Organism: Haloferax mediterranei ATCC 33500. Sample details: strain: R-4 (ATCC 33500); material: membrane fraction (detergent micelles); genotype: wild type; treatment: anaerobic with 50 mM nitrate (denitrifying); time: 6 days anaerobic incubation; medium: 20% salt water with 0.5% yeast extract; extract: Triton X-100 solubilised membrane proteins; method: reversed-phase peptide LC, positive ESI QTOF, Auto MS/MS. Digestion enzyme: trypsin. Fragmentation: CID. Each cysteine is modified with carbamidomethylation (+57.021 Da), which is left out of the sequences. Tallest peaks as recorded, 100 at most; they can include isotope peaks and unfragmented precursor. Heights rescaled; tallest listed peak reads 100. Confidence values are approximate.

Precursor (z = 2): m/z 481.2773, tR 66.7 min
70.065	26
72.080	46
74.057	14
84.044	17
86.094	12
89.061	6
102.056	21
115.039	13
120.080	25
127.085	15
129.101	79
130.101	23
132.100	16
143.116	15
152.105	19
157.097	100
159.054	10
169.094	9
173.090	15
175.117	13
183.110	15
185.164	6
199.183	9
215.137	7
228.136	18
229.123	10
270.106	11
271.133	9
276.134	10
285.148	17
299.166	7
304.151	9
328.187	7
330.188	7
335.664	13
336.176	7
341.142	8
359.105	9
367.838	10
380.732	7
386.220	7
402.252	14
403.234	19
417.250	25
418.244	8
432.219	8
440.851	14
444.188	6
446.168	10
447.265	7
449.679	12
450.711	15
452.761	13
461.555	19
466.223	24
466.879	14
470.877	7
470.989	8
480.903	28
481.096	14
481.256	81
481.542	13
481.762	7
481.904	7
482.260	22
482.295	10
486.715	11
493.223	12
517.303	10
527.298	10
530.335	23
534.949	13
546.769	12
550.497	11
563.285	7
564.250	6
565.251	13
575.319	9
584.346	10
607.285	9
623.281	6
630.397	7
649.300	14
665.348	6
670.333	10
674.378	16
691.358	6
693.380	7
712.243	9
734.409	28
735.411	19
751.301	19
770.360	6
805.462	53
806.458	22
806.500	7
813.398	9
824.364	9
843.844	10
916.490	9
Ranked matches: {"GVAGFLLER": 0.98}
Modified residues: none | Molecular formula: C44H72N12O12 | Calculated mass: 960.5393 Da | Cleavages seen: 6 of 8 | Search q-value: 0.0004 | Order taken from the database: G4-F5, L7-E8
Explained peaks: 72.080 [imm V]; 84.044 [imm E-H2O]; 86.094 [imm L/I]; 102.056 [imm E]; 120.080 [imm F]; 129.101 [a2]; 157.097 [b2]; 175.117 [y1]; 228.136 [b3]; 276.134 [int(AGF)]; 403.234 [y7++]; 417.250 [y3]; 432.219 [b5]; 452.761 [y8++]; 527.298 [b6-H2O]; 530.335 [y4]; 734.409 [y6]; 735.411 [y6 isotope]; 805.462 [y7]; 806.458 [y7 isotope]